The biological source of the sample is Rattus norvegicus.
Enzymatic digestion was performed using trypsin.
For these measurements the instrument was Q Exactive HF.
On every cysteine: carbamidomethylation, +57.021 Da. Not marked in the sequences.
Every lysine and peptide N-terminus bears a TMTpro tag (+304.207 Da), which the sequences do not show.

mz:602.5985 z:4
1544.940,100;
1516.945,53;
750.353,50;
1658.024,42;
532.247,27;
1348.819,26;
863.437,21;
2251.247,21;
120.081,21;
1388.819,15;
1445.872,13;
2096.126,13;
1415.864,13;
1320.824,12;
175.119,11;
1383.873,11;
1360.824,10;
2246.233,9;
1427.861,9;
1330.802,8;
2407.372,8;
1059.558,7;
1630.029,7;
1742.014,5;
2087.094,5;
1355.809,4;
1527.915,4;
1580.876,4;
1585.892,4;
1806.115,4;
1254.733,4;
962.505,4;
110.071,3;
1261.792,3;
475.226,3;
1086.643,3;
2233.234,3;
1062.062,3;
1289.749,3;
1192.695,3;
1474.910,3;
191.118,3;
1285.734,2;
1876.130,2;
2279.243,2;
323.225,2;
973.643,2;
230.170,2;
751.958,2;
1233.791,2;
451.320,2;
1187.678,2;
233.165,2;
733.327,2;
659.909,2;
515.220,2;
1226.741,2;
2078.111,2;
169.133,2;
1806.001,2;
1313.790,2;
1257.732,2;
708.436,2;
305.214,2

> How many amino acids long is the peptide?
Residues: 17.

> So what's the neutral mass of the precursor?
2406.365 Da, from (m/z − 1.00728) × 4.

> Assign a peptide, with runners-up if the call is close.
#1 RPKPSSSPVIFAGGQDR (prob. 99%)

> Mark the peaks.
120.08 → immonium F
175.12 → y1
305.21 → whole tag
475.23 → y4
515.22 → y5-NH3
532.25 → y5
733.33 → y7-NH3
750.35 → y7
863.44 → y8
962.51 → y9
973.64 → b3-NH3
1059.56 → y10
1233.79 → a6
1261.79 → b6
1320.82 → a7
1330.80 → b7-H2O
1348.82 → b7
1427.86 → b8-H2O
1445.87 → b8
1516.95 → a9
1527.92 → b9-NH3
1544.94 → b9
1630.03 → a10
1658.02 → b10
1876.13 → b12
2407.37 → precursor

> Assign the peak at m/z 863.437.
The ion at m/z 863.437 is y8, corresponding to the last 8 residues (IFAGGQDR), charge 1+.

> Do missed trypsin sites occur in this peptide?
No missed sites.

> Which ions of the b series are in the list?
b6, b7, b8, b9, b10 and b12.

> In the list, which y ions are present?
y1, y4, y5, y7, y8, y9 and y10.